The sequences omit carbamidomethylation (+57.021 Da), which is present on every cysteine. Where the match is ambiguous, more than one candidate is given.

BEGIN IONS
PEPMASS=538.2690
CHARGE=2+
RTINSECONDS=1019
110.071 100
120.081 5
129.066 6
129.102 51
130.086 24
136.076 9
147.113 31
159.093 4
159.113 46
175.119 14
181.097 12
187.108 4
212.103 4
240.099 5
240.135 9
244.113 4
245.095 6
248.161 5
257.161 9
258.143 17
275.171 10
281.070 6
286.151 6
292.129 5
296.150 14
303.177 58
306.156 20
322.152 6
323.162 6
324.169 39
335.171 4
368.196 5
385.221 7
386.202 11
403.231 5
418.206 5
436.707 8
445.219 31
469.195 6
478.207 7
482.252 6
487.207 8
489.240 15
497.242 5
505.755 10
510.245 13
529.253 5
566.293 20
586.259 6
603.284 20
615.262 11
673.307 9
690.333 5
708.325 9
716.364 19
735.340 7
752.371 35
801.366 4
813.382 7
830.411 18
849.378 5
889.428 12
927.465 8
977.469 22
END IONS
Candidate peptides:
1. SVHWYQQK	99%
Modifications: none
Elemental formula: C50H70N14O13
Calculated monoisotopic mass: 1074.5247 Da
Mass error: -1.1 ppm
Share of listed intensity explained: 61%
Bond coverage: 6 of 7
Organism: Homo sapiens
Measured neutral mass: 1074.523 Da
Residues whose order the peaks leave open: S1-V2
Interpreted peaks: y1 = 147.113, y2 = 275.171, y3 = 403.231, y4 = 566.293, y5 = 752.371, y6 = 889.428, y6++ = 445.219, b2 = 187.108, b3 = 324.169, b4 = 510.245, b5 = 673.307, b6 = 801.366, y1-H2O = 129.102, y1-NH3 = 130.086, y2-H2O = 257.161, y2-NH3 = 258.143, y3-H2O = 385.221, y3-NH3 = 386.202, y5-NH3 = 735.340, y6-NH3++ = 436.707, b3-H2O = 306.156, a2 = 159.113, a4 = 482.252, int. YQ = 292.129, int. WYQ = 478.207, int. HWY = 487.207, Imm-H = 110.071, Imm-Y = 136.076, Imm-W = 159.093

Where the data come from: The material is from Homo sapiens. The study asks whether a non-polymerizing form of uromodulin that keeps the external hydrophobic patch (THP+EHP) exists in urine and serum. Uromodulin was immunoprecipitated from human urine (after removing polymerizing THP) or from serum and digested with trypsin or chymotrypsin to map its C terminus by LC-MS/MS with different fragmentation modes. Recorded for this sample: material: urine; method: Orbitrap Exploris 480, FAIMS 3 compensation voltages, 180 min gradient. Proteins were subjected to digestion with trypsin. For these spectra the fragmentation method was HCD.